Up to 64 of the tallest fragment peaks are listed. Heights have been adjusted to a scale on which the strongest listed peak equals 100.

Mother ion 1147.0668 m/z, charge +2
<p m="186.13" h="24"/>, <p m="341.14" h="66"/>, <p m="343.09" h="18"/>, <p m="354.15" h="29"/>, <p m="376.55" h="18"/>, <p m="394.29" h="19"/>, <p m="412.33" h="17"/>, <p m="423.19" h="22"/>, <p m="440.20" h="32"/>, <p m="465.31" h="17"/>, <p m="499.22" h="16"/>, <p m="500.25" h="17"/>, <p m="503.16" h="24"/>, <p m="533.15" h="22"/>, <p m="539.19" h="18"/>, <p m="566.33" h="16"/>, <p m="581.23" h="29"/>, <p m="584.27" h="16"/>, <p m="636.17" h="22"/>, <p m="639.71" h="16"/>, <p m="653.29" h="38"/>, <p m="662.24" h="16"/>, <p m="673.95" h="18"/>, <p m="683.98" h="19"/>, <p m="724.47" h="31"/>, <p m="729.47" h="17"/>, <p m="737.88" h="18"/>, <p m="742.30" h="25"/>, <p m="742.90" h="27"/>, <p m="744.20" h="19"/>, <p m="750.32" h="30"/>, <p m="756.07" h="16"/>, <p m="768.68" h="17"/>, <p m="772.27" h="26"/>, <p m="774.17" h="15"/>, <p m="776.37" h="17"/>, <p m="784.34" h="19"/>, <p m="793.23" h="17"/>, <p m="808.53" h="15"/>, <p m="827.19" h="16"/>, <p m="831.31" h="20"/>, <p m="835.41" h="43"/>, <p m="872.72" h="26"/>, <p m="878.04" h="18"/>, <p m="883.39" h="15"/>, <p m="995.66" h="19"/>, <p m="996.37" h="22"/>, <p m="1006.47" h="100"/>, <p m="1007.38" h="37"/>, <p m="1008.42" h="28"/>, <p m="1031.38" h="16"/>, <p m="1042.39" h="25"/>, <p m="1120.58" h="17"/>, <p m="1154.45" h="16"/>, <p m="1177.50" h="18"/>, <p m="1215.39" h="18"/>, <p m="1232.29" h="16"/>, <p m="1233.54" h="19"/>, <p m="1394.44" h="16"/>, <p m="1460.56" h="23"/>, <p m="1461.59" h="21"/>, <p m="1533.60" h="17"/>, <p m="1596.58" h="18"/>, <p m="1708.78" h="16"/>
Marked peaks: {"y5": 539.19, "y6": 653.29, "y7": 724.47, "y10": 1006.47, "y11": 1120.58, "y12": 1177.50, "y16": 1596.58, "b3": 341.14, "b4": 440.20, "b8": 784.34, "y8-NH3": 835.41, "b4-NH3": 423.19, "b6-NH3": 581.23, "a4": 412.33, "y10 isotope": 1007.38}
Shortlist:
1. IINVASVSGQM(ox)GNPGQANYSAAK, 0.99
Calculated mass: 2292.1168 Da; Mass error: +1.0 ppm; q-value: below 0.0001; Protein: 3-oxoacyl-[acyl-carrier-protein] reductase (Tery_3438, Q10YZ3); Organism: Trichodesmium erythraeum; Precursor neutral mass: 2292.119 Da; Order not shown by the fragments: I1-N3, A5-V7, G9-M11, P14-Q16, Y19-K23

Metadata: This one is from Trichodesmium erythraeum IMS101. Sample details: strain: IMS101. Proteins were proteolysed with trypsin. The measurements were made on Orbitrap Fusion. Fragment m/z values are accurate only to about 0.5.